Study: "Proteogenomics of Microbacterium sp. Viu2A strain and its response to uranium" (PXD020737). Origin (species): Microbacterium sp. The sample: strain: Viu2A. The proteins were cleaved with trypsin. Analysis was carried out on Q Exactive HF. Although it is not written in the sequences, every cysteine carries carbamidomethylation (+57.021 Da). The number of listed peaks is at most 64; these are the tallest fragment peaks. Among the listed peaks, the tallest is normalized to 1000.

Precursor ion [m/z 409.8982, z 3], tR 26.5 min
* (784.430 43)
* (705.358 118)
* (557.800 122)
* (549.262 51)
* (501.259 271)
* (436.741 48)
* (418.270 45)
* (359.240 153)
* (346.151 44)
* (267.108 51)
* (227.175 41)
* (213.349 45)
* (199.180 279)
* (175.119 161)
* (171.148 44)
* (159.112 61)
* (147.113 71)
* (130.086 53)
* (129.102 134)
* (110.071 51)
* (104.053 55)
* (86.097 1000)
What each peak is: y1 at 175.119, y3 at 359.240, y8^2+ at 436.741, y9^2+ at 501.259, y10^2+ at 557.800, b2 at 227.175, a2 at 199.180, Imm-L/I at 86.097
Likeliest peptide: IIEANGRDIAR
How sure: 0.99
Modified residues: none | Elemental formula: C51H90N18O17 | Precursor mass error: -0.3 ppm | Backbone bonds with an ion: 5 of 10 | Neutral mass: 1226.673 Da | Stretches of unproven order: A4-D8, I9-A10